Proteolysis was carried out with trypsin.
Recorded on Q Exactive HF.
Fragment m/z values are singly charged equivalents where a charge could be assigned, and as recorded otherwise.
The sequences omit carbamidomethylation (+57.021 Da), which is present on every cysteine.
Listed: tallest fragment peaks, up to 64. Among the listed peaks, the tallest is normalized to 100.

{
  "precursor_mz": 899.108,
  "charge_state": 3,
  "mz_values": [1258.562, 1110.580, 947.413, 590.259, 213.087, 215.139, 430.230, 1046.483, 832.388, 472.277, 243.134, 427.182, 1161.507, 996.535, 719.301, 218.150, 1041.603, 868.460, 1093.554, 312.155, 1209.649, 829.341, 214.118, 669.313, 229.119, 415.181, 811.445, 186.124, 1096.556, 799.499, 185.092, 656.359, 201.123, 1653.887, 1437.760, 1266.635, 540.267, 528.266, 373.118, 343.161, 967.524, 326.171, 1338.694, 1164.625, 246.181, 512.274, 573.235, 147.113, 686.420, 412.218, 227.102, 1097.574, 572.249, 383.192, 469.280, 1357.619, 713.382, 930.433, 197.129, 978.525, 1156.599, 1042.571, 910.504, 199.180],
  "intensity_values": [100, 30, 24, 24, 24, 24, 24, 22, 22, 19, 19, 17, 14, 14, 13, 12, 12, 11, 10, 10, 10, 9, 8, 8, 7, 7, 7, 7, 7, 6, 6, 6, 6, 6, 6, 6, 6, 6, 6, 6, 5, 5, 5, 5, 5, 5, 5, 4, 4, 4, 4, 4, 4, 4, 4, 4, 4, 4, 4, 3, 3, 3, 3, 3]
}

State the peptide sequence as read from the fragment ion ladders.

Converting the precursor at m/z 899.108 (3+) to neutral mass gives 2694.302 Da.

The y ladder begins at 19.018 (water plus a proton) and is read from the C-terminus:
y1 147.113: +128.095 = K
y2 218.150: +71.037 = A
y4 430.230: +212.080 = a gap that may be D + P (this step gives no order)
y5 590.259: +160.029 = C(+57.02)
y6 719.301: +129.042 = E
y7 832.388: +113.087 = L/I
y8 947.413: +115.025 = D
y9 1046.483: +99.070 = V
y10 1161.507: +115.024 = D
y11 1258.562: +97.055 = P
y12 1357.619: +99.057 = V
Taking the last y ion from MH+ leaves 1337.69 = a stretch that the mass alone does not identify

b series, read from the N-terminus, beginning at a proton (1.007):
b2 243.134: +242.127 = a gap that may be E + L/I, or K + N (this step gives no order)
b4 415.181: +172.047 = a gap that may be D + G (this step gives no order)
b5 528.266: +113.085 = L/I
b6 656.359: +128.093 = K
b7 713.382: +57.023 = G
b? 996.535: +283.153 = a stretch that the mass alone does not identify
b? 1110.580: +114.045 = N
b? 1209.649: +99.069 = V
b? 1338.694: +129.045 = E
b? 1437.760: +99.066 = V

What the steps support is [242.127][172.047]LKG[283.153]NVEVPDVDLEC[212.080]AK; they leave the rest open. L = Leu or Ile.

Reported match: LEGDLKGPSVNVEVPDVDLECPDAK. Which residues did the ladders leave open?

Gap 242.127 -> LE (242.127)
Gap 172.047 -> GD (172.048)
Gap 283.153 -> PSV (283.153)
Gap 212.080 -> PD (212.080)
The peptide's calculated mass is 2694.306 Da.

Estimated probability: 0.99
Interpreted peaks: 1258.562: y11, 1110.580: b11, 947.413: y8, 590.259: y5, 213.087: int. PD, 215.139: a2, 430.230: y4, 1046.483: y9, 832.388: y7, 243.134: b2, 427.182: int. PDVD, 1161.507: y10, 996.535: b10, 719.301: y6, 218.150: y2, 1093.554: b11-NH3, 312.155: int. VPD, 1209.649: b12, 214.118: int. VN, 669.313: int. PDVDLE, 229.119: int. DL, 415.181: b4, 186.124: int. KG, 185.092: int. PS, 656.359: b6, 201.123: y2-NH3, 1437.760: b14, 540.267: int. PDVDL, 528.266: b5, 373.118: int. CPD, 343.161: int. NVE, 326.171: int. EVP, 1338.694: b13, 573.235: y5-NH3, 147.113: y1, 412.218: y4-H2O, 572.249: y5-H2O, 1357.619: y12, 713.382: b7, 197.129: int. VP, 978.525: b10-H2O